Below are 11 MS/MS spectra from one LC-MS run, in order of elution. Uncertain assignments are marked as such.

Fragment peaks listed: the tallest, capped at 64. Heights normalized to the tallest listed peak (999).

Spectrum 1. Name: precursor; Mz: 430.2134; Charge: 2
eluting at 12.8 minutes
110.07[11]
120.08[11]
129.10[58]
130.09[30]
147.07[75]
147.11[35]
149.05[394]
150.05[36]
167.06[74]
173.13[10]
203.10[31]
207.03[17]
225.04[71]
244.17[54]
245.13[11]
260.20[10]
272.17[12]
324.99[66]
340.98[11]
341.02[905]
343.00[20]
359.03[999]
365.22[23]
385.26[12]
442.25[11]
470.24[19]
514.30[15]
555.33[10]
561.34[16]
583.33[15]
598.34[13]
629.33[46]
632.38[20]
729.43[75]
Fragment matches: 272.17 y2 +PR, 385.26 y3 +L, 514.30 y4 +E, 629.33 y5 +D, 203.10 a2
First choice: TEDELPR [0.90]
Another precursor seems to contribute: KPAGPFIK, charge 2, m/z 429.27; its peaks: 147.11 y1, 260.20 y2, 561.34 y5, 598.34 b6, 632.38 y6, 729.43 y7

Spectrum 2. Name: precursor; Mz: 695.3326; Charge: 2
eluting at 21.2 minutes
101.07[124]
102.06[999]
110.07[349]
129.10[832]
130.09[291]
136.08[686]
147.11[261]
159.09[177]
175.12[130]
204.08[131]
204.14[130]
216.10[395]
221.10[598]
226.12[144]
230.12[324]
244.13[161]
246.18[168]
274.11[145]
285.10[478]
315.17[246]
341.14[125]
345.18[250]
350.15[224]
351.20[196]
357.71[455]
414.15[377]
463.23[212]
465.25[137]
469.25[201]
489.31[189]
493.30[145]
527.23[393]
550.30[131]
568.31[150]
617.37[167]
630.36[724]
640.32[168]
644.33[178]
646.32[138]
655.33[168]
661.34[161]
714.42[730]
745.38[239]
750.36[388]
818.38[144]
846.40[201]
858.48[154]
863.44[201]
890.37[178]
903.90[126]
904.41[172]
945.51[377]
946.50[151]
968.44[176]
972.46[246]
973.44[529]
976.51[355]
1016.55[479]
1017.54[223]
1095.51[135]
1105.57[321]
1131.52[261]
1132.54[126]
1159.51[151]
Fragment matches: 147.11 y1 +K, 204.14 y2 +G, 351.20 y3 +F, 465.25 y4 +N, 750.36 y7 +GNN, 863.44 y8 +I, 1105.57 y10 +EL, 285.10 b2 +M[Oxidation]H, 414.15 b3 +E, 527.23 b4 +L, 640.32 b5 +I, 129.10 y1-H2O, 130.09 y1-NH3, 221.10 b2-CH4SO, 350.15 b3-CH4SO, 463.23 b4-CH4SO, 102.06 imm(E), 110.07 imm(H)
First choice: M[Oxidation]HELIGNNNFGK [0.99]
Another precursor seems to contribute: YPEHYAEQLKETSDDEEPQDKVK, charge 4, m/z 695.33; its peaks: 246.18 y2, 489.31 y4, 617.37 y5, 714.42 y6, 890.37 b7, 1131.52 b9

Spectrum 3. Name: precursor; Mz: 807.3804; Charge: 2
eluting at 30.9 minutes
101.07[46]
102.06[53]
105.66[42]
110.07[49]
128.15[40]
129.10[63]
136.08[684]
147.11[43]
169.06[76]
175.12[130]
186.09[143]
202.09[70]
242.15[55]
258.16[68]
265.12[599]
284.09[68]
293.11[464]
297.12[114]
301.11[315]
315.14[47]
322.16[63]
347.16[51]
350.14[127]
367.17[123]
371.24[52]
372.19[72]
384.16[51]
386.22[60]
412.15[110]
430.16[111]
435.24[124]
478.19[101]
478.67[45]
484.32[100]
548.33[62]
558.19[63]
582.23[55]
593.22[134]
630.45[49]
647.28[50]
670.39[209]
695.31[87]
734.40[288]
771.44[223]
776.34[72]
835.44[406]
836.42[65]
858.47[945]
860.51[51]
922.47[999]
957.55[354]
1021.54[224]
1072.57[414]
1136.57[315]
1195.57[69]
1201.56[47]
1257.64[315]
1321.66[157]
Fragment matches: 175.12 y1 +R, 322.16 y2 +M[Oxidation], 435.24 y3 +I, 548.33 y4 +I, 734.40 y6 +GE, 835.44 y7 +T, 922.47 y8 +S, 1021.54 y9 +V, 1136.57 y10 +D, 1321.66 y12 +GQ, 293.11 b2 +YE, 350.14 b3 +G, 478.19 b4 +Q, 593.22 b5 +D, 258.16 y2-CH4SO, 371.24 y3-CH4SO, 484.32 y4-CH4SO, 670.39 y6-CH4SO, 771.44 y7-CH4SO, 858.47 y8-CH4SO, 957.55 y9-CH4SO, 1072.57 y10-CH4SO, 1257.64 y12-CH4SO, 265.12 a2, 186.09 GQ internal, 301.11 GQD internal, 430.16 EGQD internal, 101.07 imm(Q), 102.06 imm(E), 136.08 imm(Y)
First choice: YEGQDVSTGEIIM[Oxidation]R [0.99]

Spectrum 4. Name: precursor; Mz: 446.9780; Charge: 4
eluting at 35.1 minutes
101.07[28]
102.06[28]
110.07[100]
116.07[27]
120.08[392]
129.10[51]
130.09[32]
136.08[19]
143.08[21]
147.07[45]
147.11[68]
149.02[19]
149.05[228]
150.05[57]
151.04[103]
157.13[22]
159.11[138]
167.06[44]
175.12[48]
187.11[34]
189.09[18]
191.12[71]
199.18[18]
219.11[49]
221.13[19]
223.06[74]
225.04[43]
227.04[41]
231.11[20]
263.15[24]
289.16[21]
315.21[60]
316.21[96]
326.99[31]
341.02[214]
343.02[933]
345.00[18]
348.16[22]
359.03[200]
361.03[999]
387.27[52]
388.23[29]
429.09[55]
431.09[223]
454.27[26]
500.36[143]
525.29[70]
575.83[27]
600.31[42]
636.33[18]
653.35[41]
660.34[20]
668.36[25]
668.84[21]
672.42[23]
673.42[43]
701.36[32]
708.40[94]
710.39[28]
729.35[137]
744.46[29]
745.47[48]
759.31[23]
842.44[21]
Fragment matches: 175.12 y1 +R, 289.16 y2 +N, 388.23 y3 +V, 525.29 y4 +H, 263.15 y4²⁺, 653.35 y5 +Q, 600.31 y10²⁺, 668.84 y11²⁺ +H, 636.33 y5-NH3, 101.07 imm(Q), 110.07 imm(H), 120.08 imm(F)
First choice: LSTFHGNDFLQHVNR [0.90]

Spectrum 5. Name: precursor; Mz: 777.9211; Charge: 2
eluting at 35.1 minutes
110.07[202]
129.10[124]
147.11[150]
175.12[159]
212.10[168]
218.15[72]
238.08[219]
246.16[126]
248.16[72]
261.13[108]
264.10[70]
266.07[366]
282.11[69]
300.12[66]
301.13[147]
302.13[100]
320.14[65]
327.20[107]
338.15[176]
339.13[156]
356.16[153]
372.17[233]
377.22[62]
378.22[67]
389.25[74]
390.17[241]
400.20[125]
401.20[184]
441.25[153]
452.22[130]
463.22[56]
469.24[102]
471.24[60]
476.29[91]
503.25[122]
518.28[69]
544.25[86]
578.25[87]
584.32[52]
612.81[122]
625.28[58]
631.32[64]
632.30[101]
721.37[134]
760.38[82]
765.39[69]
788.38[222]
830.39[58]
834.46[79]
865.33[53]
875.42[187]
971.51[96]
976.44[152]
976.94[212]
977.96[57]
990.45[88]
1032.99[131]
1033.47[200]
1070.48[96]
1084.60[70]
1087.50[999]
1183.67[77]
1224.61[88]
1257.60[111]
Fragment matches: 147.11 y1 +K, 218.15 y2 +A, 971.51 y9, 1084.60 y10 +L, 1183.67 y11 +V, 372.17 b3 +SFH, 471.24 b4 +V, 584.32 b5 +L, 721.37 b6 +H, 834.46 b7 +L, 1224.61 b11, 612.81 b11²⁺, 129.10 y1-H2O, 110.07 imm(H)
First choice: SFHVLHLSSTDIAK [0.99]

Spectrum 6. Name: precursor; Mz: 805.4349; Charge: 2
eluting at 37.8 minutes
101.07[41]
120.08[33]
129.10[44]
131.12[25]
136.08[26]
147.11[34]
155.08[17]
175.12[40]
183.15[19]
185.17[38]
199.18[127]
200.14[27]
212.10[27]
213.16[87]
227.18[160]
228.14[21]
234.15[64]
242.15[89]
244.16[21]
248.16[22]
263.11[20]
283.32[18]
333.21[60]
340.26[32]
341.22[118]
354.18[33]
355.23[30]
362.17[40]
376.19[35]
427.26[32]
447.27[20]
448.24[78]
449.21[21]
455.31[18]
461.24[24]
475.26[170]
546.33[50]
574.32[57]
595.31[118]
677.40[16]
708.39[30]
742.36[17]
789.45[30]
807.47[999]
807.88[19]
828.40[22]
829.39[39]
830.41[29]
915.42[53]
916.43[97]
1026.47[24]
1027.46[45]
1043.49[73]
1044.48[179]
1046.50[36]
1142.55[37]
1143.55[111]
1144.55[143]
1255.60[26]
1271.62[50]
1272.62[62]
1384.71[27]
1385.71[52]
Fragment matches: 175.12 y1 +R, 828.40 y7, 915.42 y8 +S, 1043.49 y9 +Q, 1142.55 y10 +V, 227.18 b2 +IL, 340.26 b3 +L, 449.21 y8-H2O²⁺, 1026.47 y9-NH3, 199.18 a2, 101.07 imm(Q), 136.08 imm(Y)
First choice: ILLQVQSSTTSYNR [0.90]

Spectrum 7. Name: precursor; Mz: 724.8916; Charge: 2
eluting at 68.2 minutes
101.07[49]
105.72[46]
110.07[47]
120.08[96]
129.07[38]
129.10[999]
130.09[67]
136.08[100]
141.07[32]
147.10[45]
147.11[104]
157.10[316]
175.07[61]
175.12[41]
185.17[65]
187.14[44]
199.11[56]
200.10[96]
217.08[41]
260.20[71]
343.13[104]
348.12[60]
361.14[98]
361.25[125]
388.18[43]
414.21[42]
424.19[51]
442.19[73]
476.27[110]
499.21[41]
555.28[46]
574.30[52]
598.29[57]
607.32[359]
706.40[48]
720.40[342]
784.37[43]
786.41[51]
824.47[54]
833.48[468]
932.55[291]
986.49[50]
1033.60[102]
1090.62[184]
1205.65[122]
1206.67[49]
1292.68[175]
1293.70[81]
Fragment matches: 147.11 y1 +K, 260.20 y2 +L, 361.25 y3 +T, 476.27 y4 +D, 607.32 y5 +M, 720.40 y6 +I, 833.48 y7 +L, 932.55 y8 +V, 1033.60 y9 +T, 1090.62 y10 +G, 1205.65 y11 +D, 1292.68 y12 +S, 157.10 b2 +GV, 130.09 y1-NH3, 499.21 b6-H2O, 598.29 b7-H2O, 129.10 a2, 217.08 DT internal, 348.12 MDT internal, 361.14 SDGT internal
First choice: GVSDGTVLIMDTLK [0.99]

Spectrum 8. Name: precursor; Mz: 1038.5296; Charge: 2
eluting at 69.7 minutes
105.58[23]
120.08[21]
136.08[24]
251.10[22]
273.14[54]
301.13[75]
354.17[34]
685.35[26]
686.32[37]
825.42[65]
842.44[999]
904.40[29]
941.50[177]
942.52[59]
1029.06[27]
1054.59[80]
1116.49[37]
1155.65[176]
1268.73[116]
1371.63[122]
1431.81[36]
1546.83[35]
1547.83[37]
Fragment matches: 842.44 y8, 941.50 y9 +V, 1054.59 y10 +L, 1155.65 y11 +T, 1268.73 y12 +L, 1431.81 y13 +Y, 1546.83 y14 +D, 301.13 b2 +NW, 825.42 y8-NH3, 904.40 b7-NH3, 273.14 a2, 136.08 imm(Y), 1547.83 y14 iso1
First choice: NWTQDYLTLVPPTETAAR [0.90]

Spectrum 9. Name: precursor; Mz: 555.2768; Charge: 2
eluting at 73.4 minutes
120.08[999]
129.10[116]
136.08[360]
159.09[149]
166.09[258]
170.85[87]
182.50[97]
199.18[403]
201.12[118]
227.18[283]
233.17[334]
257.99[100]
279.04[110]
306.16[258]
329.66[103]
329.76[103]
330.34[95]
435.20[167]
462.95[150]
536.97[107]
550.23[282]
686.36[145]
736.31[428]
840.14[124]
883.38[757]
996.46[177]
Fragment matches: 306.16 y2 +MR, 435.20 y3 +E, 550.23 y4 +D, 736.31 y5 +W, 883.38 y6 +F, 996.46 y7 +L, 227.18 b2 +LL, 199.18 a2, 120.08 imm(F), 159.09 imm(W)
First choice: LLFWDEMR [0.99]

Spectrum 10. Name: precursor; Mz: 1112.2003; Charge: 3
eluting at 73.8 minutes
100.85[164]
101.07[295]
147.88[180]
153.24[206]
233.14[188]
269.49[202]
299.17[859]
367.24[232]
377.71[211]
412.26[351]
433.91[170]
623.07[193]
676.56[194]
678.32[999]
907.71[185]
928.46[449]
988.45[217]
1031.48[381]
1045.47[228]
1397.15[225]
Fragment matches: 678.32 y5, 928.46 y7 +HL, 1031.48 y17²⁺, 299.17 b3 +LGQ, 412.26 b4 +L, 101.07 imm(Q)
First choice: LGQLITEFDQQPEENGMFTEVHLPNYER [0.60]

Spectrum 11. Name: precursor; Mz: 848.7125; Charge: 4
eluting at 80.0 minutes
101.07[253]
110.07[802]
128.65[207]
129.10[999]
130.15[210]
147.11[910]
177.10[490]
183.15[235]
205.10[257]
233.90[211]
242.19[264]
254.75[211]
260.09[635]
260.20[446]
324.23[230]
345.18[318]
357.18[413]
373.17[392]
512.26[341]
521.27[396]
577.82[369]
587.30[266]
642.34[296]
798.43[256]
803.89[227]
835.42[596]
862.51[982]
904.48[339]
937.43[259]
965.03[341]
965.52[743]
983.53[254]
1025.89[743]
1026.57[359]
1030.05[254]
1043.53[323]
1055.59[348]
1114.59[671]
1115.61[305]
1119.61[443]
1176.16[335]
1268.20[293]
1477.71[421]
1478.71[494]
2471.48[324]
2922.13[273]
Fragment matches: 147.11 y1 +K, 260.20 y2 +L, 862.51 y15²⁺, 1026.57 y18²⁺ +NVD, 1119.61 y20²⁺ +EG, 1176.16 y21²⁺ +I, 205.10 b2 +GF, 904.48 b8, 521.27 b9²⁺ +H, 577.82 b10²⁺ +I, 642.34 b11²⁺ +E, 129.10 y1-H2O, 242.19 y2-H2O, 512.26 b9-H2O²⁺, 177.10 a2, 373.17 KED internal, 101.07 imm(Q), 110.07 imm(H)
First choice: GFLKEDITHIEGNVDPVRDLSVVQDELILK [0.90]

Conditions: Organism of origin: Saccharomyces cerevisiae. Conditions of this sample: material: mitochondria; genotype: wild type; method: Orbitrap Exploris 480, DDA positive mode. Peptides were produced with trypsin as the protease. The peptide ions were fragmented by HCD.